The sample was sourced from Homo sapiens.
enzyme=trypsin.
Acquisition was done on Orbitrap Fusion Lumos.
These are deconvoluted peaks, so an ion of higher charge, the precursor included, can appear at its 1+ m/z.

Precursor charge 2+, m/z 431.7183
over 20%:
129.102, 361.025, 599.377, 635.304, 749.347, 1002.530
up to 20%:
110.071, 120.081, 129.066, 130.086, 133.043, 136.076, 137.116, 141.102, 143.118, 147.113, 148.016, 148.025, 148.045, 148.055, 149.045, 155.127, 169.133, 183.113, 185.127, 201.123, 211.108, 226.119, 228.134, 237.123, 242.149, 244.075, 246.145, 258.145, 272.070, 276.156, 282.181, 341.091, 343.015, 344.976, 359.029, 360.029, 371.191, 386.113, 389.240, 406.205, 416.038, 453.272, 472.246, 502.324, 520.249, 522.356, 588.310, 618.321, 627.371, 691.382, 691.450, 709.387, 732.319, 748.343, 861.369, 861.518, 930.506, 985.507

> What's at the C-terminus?
Arginine, R.

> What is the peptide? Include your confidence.
INYTEGR[+10.0083] (confident)

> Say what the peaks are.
[(136.076, "imm(Y)"), (185.127, "y1"), (211.108, "b2-17"), (228.134, "b2"), (242.149, "y2"), (371.191, "y3"), (635.304, "y5"), (732.319, "y6-17"), (749.347, "y6")]

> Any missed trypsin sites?
Count: 0.

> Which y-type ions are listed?
y1, y2, y3, y5 and y6.

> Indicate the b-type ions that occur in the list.
b2.